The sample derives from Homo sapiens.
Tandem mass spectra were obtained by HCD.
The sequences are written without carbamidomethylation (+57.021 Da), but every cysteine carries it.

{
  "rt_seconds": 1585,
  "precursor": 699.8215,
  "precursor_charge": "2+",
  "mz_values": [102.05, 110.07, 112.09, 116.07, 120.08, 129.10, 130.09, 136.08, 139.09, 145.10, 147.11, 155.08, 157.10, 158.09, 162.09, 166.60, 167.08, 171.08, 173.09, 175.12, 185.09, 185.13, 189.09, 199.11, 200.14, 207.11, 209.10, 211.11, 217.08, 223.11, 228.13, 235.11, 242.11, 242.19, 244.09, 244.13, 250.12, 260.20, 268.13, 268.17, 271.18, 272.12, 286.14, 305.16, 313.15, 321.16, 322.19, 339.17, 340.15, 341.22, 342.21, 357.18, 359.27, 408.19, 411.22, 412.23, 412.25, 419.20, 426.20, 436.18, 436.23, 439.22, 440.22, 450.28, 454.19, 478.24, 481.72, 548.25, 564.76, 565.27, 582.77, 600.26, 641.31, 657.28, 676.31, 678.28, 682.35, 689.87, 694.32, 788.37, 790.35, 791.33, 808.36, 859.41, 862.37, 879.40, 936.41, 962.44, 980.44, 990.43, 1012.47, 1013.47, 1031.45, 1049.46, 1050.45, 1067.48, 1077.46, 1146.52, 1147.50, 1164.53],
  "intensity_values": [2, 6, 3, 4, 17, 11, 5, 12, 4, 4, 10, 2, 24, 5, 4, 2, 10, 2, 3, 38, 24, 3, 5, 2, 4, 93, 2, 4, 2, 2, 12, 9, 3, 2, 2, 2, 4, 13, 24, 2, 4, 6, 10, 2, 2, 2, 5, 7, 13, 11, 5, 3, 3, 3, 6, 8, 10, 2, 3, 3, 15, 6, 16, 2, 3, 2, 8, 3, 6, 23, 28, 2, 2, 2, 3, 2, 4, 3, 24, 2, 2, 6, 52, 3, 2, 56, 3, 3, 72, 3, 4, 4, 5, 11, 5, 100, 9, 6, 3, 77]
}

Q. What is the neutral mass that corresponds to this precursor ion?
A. 1397.628 Da = 2 × (m/z − 1.00728).

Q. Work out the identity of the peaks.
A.
1067.48	y9
207.11	a2
1164.53	y10
980.44	y8
879.40	y7
808.36	y6
175.12	y1
582.77	y10^2
268.13	int PST-18
157.10	int PS-28
694.32	y5
185.09	int PS
565.27	y4
120.08	imm. F
436.23	y3
1049.46	y9-18
286.14	int PST
167.08	int PS-18
235.11	b2
1077.46	b10
481.72	y8-18^2
791.33	y6-17
1146.52	y10-18
322.19	y2
158.09	y1-17
1050.45	y9-17
189.09	int ST
145.10	int TA-28
357.18	int PSTA
173.09	int TA
676.31	y5-18
1147.50	y10-17
112.09	imm. R-17
962.44	y8-18
548.25	y4-17
305.16	y2-17
600.26	int PSTANE
419.20	y3-17
102.05	imm. E
155.08	int TA-18
862.37	y7-17
244.09	int NE
171.08	int ST-18
790.35	y6-18

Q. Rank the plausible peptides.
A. SFPSTANEENFR (secure, 99%)

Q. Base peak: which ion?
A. m/z 1067.48 is due to y9, that is, the last 9 residues (STANEENFR), charge 1+.

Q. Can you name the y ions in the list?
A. y1, y2, y3, y4, y5, y6, y7, y8, y9 and y10.